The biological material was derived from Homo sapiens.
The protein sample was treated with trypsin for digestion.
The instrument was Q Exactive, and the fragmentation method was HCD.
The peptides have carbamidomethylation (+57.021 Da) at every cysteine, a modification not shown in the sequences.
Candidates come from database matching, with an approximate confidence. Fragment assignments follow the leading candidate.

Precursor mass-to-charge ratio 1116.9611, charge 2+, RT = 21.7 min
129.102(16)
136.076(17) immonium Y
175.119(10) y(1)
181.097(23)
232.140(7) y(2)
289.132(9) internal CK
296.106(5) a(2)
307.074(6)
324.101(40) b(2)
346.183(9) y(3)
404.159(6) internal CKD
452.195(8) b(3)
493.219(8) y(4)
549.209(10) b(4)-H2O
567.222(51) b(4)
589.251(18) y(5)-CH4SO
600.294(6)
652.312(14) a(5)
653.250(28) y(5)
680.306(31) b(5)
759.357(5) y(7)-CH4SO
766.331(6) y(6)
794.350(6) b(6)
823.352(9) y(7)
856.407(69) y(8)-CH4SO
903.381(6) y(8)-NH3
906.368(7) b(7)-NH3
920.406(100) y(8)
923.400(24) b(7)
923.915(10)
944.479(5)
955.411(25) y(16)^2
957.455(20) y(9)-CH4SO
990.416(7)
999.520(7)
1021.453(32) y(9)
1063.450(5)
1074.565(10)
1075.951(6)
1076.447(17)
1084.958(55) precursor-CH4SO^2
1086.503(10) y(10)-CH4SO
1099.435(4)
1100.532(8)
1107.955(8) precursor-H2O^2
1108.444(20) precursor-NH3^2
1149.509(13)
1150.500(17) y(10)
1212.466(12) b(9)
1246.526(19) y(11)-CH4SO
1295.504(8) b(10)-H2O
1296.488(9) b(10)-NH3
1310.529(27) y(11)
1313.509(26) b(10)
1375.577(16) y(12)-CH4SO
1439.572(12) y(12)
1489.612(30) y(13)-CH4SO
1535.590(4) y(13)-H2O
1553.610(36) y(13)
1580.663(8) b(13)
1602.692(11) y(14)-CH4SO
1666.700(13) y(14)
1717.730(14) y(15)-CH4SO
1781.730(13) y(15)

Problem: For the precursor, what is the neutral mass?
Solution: In daltons, 2231.908, from (m/z − 1.00728) × 2.

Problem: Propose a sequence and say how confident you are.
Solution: YCKDINECETPGICM[Oxidation]NGR
How sure: 99%

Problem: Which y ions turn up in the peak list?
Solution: y1, y2, y3, y4, y5, y6, y7, y8, y9, y10, y11, y12, y13, y14, y15 and y16.

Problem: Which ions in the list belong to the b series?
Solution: b2, b3, b4, b5, b6, b7, b9, b10 and b13.